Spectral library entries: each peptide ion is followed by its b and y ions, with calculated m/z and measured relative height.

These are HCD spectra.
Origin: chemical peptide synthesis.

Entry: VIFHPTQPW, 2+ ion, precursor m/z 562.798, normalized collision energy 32
205.097 ... 12 "y_1"
213.160 ... 8 "b_2"
302.150 ... 100 "y_2"
348.197 ... 1 "b_6^2"
360.228 ... 1 "b_3"
430.208 ... 1 "y_3"
497.287 ... 27 "b_4"
594.340 ... 1 "b_5"
628.309 ... 4 "y_5"
695.388 ... 7 "b_6"
765.368 ... 1 "y_6"
823.446 ... 36 "b_7"
912.436 ... 4 "y_7"
920.499 ... 1 "b_8"
1025.520 ... 1 "y_8"

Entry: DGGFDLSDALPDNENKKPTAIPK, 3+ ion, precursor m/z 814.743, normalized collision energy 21
147.113 ... 4 "y_1"
230.077 ... 9 "b_3"
244.166 ... 14 "y_2"
377.146 ... 16 "b_4"
492.173 ... 14 "b_5"
605.257 ... 16 "b_6"
620.356 ... 6 "y_11^2"
677.870 ... 6 "y_12^2"
692.289 ... 6 "b_7"
726.396 ... 74 "y_13^2"
782.938 ... 15 "y_14^2"
807.316 ... 3 "b_8"
818.457 ... 13 "y_15^2"
875.970 ... 28 "y_16^2"
878.353 ... 5 "b_9"
919.486 ... 62 "y_17^2"
976.028 ... 19 "y_18^2"
991.437 ... 15 "b_10"
1033.542 ... 29 "y_19^2"
1100.032 ... 100 "b_21^2"
1107.076 ... 3 "y_20^2"

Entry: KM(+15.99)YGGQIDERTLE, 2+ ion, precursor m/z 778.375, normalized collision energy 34
148.060 ... 14 "y_1"
261.145 ... 5 "y_2"
276.138 ... 22 "b_2"
439.201 ... 5 "b_3"
597.782 ... 4 "b_10^2"
640.810 ... 3 "y_11^2"
647.336 ... 100 "y_5"
704.848 ... 3 "b_12^2"
762.363 ... 30 "y_6"
875.447 ... 21 "y_7"
909.413 ... 7 "b_8"
1003.505 ... 8 "y_8"
1060.527 ... 22 "y_9"
1117.548 ... 52 "y_10"
1280.612 ... 74 "y_11"
1427.647 ... 6 "y_12"

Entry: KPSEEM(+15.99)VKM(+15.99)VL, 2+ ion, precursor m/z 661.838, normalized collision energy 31
226.155 ... 31 "b_2"
378.206 ... 20 "y_3"
505.748 ... 23 "y_8^2"
546.757 ... 44 "b_9^2"
596.291 ... 36 "b_10^2"
718.308 ... 16 "b_6"
817.376 ... 51 "b_7"
881.447 ... 39 "y_7"
945.471 ... 100 "b_8"
1097.522 ... 20 "y_9"

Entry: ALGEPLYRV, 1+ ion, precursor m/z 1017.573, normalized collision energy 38
185.128 ... 31 "b_2"
242.150 ... 33 "b_3"
274.187 ... 12 "y_2"
371.193 ... 20 "b_4"
437.251 ... 7 "y_3"
468.245 ... 13 "b_5"
581.329 ... 10 "b_6"
647.388 ... 100 "y_5"
744.393 ... 6 "b_7"
833.452 ... 4 "y_7"
900.494 ... 10 "b_8"

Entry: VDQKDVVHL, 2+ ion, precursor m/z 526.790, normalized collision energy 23
132.102 ... 5 "y_1"
215.103 ... 12 "b_2"
269.161 ... 46 "y_2"
343.161 ... 12 "b_3"
368.229 ... 9 "y_3"
419.743 ... 100 "y_7^2"
461.243 ... 95 "b_8^2"
467.298 ... 8 "y_4"
471.256 ... 5 "b_4"
477.256 ... 54 "y_8^2"
582.325 ... 23 "y_5"
586.283 ... 12 "b_5"
685.352 ... 11 "b_6"
710.420 ... 17 "y_6"
784.420 ... 55 "b_7"
838.478 ... 12 "y_7"
921.479 ... 4 "b_8"
953.505 ... 9 "y_8"

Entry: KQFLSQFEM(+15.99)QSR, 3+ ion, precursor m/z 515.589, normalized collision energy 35
175.119 ... 39 "y_1"
257.161 ... 16 "b_2"
262.151 ... 36 "y_2"
269.126 ... 9 "y_4^2"
302.676 ... 8 "b_5^2"
333.647 ... 2 "y_5^2"
390.210 ... 57 "y_3"
404.229 ... 44 "b_3"
407.182 ... 11 "y_6^2"
440.240 ... 3 "b_7^2"
517.313 ... 57 "b_4"
537.245 ... 100 "y_4"
604.345 ... 29 "b_5"
666.288 ... 95 "y_5"
732.404 ... 57 "b_6"
813.356 ... 61 "y_6"
879.472 ... 11 "b_7"
941.415 ... 3 "y_7"
1008.515 ... 3 "b_8"

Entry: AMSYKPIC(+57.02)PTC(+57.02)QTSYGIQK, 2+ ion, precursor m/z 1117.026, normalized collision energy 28
203.085 ... 16 "b_2"
275.171 ... 49 "y_2"
290.117 ... 65 "b_3"
445.277 ... 51 "y_4"
453.180 ... 38 "b_4"
581.275 ... 18 "b_5"
695.372 ... 22 "y_6"
791.412 ... 22 "b_7"
796.420 ... 15 "y_7"
890.940 ... 24 "y_15^2"
951.443 ... 44 "b_8"
1015.987 ... 26 "y_17^2"
1282.610 ... 56 "y_11"
1442.640 ... 26 "y_12"
1652.777 ... 100 "y_14"

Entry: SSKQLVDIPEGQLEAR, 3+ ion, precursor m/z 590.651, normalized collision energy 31
175.119 ... 9 "y_1"
246.156 ... 11 "y_2"
322.192 ... 3 "b_6^2"
375.199 ... 5 "y_3"
379.706 ... 10 "b_7^2"
431.225 ... 4 "b_4"
450.233 ... 100 "y_8^2"
488.283 ... 12 "y_4"
544.309 ... 12 "b_5"
616.341 ... 5 "y_5"
643.377 ... 11 "b_6"
673.363 ... 58 "y_6"
758.404 ... 54 "b_7"
802.405 ... 30 "y_7"
871.488 ... 24 "b_8"
899.458 ... 100 "y_8"

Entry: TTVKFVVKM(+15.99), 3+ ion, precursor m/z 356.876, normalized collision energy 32
166.053 ... 52 "y_1"
203.103 ... 15 "b_2"
294.148 ... 100 "y_2"
384.228 ... 19 "y_6^2"
393.217 ... 65 "y_3"
430.266 ... 4 "b_4"
433.762 ... 1 "y_7^2"
452.287 ... 2 "b_8^2"
484.286 ... 2 "y_8^2"
492.285 ... 27 "y_4"
577.334 ... 6 "b_5"
639.353 ... 40 "y_5"
676.403 ... 2 "b_6"
767.448 ... 16 "y_6"

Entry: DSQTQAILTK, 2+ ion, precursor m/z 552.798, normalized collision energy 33
147.113 ... 23 "y_1"
203.066 ... 19 "b_2"
248.160 ... 38 "y_2"
331.125 ... 12 "b_3"
337.216 ... 1 "y_6^2"
361.245 ... 50 "y_3"
387.740 ... 1 "y_7^2"
432.173 ... 8 "b_4"
451.769 ... 1 "y_8^2"
474.329 ... 19 "y_4"
545.366 ... 35 "y_5"
560.231 ... 1 "b_5"
631.268 ... 3 "b_6"
673.424 ... 31 "y_6"
744.352 ... 2 "b_7"
774.472 ... 100 "y_7"
857.436 ... 1 "b_8"
902.531 ... 10 "y_8"
958.484 ... 1 "b_9"

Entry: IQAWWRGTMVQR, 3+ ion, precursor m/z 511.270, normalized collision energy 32
175.119 ... 10 "y_1"
242.150 ... 10 "b_2"
303.178 ... 1 "y_2"
313.187 ... 2 "b_3"
402.246 ... 1 "y_3"
424.232 ... 2 "y_7^2"
500.262 ... 1 "b_8^2"
517.272 ... 7 "y_8^2"
533.286 ... 2 "y_4"
610.311 ... 17 "y_9^2"
634.334 ... 1 "y_5"
645.830 ... 100 "y_10^2"
691.356 ... 5 "y_6"
709.859 ... 43 "y_11^2"

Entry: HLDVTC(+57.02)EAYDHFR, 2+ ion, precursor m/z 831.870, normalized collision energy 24
175.119 ... 6 "y_1"
251.150 ... 77 "b_2"
322.187 ... 7 "y_2"
366.177 ... 24 "b_3"
459.246 ... 44 "y_3"
465.246 ... 24 "b_4"
566.293 ... 10 "b_5"
574.273 ... 9 "y_4"
649.285 ... 4 "y_10^2"
706.799 ... 10 "y_11^2"
737.337 ... 8 "y_5"
744.814 ... 3 "b_12^2"
763.341 ... 40 "y_12^2"
808.374 ... 15 "y_6"
855.367 ... 9 "b_7"
926.404 ... 8 "b_8"
937.416 ... 7 "y_7"
1089.467 ... 6 "b_9"
1097.447 ... 20 "y_8"
1198.495 ... 40 "y_9"
1204.494 ... 26 "b_10"
1297.563 ... 26 "y_10"
1341.553 ... 5 "b_11"
1412.590 ... 100 "y_11"
1488.621 ... 9 "b_12"
1525.674 ... 15 "y_12"